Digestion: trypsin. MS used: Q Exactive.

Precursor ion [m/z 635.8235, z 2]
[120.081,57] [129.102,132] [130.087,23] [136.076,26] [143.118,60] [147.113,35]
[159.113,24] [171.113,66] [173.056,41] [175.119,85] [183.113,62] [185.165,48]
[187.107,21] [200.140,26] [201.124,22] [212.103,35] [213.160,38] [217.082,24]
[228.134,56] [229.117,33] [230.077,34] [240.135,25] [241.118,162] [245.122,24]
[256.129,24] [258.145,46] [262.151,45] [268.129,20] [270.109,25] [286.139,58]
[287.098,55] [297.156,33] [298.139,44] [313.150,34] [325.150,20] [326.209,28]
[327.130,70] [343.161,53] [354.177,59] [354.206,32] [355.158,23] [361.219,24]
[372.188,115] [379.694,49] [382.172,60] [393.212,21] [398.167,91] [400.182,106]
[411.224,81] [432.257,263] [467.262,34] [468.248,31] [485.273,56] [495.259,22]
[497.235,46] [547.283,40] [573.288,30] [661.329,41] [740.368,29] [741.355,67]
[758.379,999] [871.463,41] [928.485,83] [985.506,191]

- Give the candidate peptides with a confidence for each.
  DGLGGIPNDAVSR
Estimated confidence: 99%

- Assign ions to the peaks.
  y7 758.379, y4 432.257, y10 985.506, a5 372.188, b5 400.182, internal-PNDA 398.167, y1 175.119, y9 928.485, internal-PND 327.130, y7-NH3 741.355, internal-GL 171.113, b5-H2O 382.172, internal-GL-CO 143.118, b3 286.139, internal-GLG 228.134, b4 343.161, y7++ 379.694, internal-PNDAV 497.235, a3 258.145, y2 262.151, y8 871.463, y6 661.329, b2 173.056, y5 547.283, internal-PN 212.103, internal-ND 230.077, y7-H2O 740.368, internal-VS-CO 159.113, y3 361.219, y2-NH3 245.122, b6-H2O 495.259, internal-VS 187.107, b3-H2O 268.129, b4-H2O 325.150

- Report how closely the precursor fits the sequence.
  Calc. m/z 635.8229, error +0.9 ppm.

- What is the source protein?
  Uncharacterized protein (AA0117_g7294, A0A177DGM9, Alternaria alternata), residues 84 to 96.

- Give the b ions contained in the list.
  b2, b3, b4 and b5.

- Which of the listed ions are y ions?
  y1, y2, y3, y4, y5, y6, y7, y8, y9 and y10.